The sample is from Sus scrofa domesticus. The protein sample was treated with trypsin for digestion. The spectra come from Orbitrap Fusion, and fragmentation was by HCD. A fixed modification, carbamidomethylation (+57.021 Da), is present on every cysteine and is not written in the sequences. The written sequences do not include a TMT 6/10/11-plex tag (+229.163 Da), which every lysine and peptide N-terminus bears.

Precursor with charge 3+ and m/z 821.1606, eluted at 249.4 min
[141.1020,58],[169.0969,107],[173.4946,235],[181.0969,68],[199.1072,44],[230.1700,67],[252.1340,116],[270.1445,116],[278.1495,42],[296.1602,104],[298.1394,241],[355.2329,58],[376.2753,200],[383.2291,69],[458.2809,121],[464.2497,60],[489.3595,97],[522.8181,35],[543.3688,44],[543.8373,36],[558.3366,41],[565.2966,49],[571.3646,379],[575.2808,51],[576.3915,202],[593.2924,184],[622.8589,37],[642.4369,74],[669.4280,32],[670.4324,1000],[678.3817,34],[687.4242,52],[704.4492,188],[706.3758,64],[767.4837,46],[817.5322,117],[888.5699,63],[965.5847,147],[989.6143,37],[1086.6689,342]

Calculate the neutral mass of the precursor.
2460.460 Da, the result of (m/z minus 1.00728) times 3.

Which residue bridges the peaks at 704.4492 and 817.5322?
Spacing 113.0830 -> leucine or isoleucine (L/I), residue mass 113.0841.

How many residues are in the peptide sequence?
Residue count: 19.

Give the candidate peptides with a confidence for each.
VELVPPTPAEIPTAIQSLK
Match confidence: near certain
Other possibilities: none in contention

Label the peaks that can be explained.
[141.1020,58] int PA-CO,[169.0969,107] int PA,[173.4946,235] unassigned,[181.0969,68] int PT-H2O,[199.1072,44] int PT,[230.1700,67] whole tag,[252.1340,116] int TPA-H2O,[270.1445,116] int TPA,[278.1495,42] int PPT-H2O,[296.1602,104] int PPT,[298.1394,241] int PAE,[355.2329,58] unassigned,[376.2753,200] y1+,[383.2291,69] int IPTA,[458.2809,121] b2+,[464.2497,60] int PPTPA,[489.3595,97] y2+,[522.8181,35] unassigned,[543.3688,44] a3+,[543.8373,36] y8++,[558.3366,41] unassigned,[565.2966,49] unassigned,[571.3646,379] b3+,[575.2808,51] unassigned,[576.3915,202] y3+,[593.2924,184] int PPTPAE,[622.8589,37] unassigned,[642.4369,74] a4+,[669.4280,32] unassigned,[670.4324,1000] b4+,[678.3817,34] unassigned,[687.4242,52] y4-NH3+,[704.4492,188] y4+,[706.3758,64] unassigned,[767.4837,46] b5+,[817.5322,117] y5+,[888.5699,63] y6+,[965.5847,147] b7+,[989.6143,37] y7+,[1086.6689,342] y8+

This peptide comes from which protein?
ATP synthase F(0) complex subunit g, mitochondrial (ATP5MG, A0A287A725), residues 36 to 54 (shared; other genes: 1).

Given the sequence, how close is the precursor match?
The calculated value is m/z 821.1609, and the resulting error is -0.4 ppm.